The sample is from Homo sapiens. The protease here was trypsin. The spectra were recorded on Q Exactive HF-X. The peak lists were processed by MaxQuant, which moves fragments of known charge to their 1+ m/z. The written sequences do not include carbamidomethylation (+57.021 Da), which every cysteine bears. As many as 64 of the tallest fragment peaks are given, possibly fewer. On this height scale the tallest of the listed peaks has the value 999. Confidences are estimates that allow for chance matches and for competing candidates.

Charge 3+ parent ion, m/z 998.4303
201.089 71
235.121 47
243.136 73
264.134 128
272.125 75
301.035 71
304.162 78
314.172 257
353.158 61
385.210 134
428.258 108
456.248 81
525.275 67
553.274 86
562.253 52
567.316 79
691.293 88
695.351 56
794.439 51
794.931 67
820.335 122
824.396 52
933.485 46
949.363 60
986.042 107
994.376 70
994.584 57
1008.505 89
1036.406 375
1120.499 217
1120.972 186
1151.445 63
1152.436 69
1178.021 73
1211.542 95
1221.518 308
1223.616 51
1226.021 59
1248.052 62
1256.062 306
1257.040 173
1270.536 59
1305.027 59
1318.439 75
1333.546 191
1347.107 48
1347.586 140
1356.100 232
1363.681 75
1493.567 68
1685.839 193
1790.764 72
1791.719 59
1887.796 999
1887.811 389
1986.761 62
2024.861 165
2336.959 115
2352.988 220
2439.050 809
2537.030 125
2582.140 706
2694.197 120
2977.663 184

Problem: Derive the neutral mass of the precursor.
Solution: 2992.269 Da, which is the difference m/z − 1.00728 multiplied by 3.

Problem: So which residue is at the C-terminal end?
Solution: R = arginine.

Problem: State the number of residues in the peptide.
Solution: Its length is 26 residues.

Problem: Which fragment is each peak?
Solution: 201.089 (internal EA), 235.121 (internal HP), 243.136 (internal LE), 272.125 (internal EAA), 304.162 (y2), 314.172 (b3), 353.158 (internal SQH), 385.210 (b4), 456.248 (b5), 525.275 (b6-H2O), 562.253 (y4), 691.293 (y5), 820.335 (y6), 949.363 (y7), 1008.505 (b10), 1036.406 (y8), 1151.445 (y9), 1226.021 (y20^2+), 1256.062 (y22-H3PO4^2+), 1305.027 (y22^2+), 1318.439 (y10), 1333.546 (y11-H3PO4), 1356.100 (y24-H3PO4^2+), 1493.567 (y12-H3PO4), 1790.764 (y15-H3PO4), 1887.796 (y16-H3PO4), 2024.861 (y17-H3PO4), 2352.988 (y20-H3PO4), 2582.140 (y23-H3PO4)

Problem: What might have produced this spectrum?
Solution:
1. ALEAASLSQHPPSLCIS(+79.97)DSEEEEEER (0.99)

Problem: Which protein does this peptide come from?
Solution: Ribosomal RNA-processing protein 8 (RRP8, O43159), residues 46 to 71.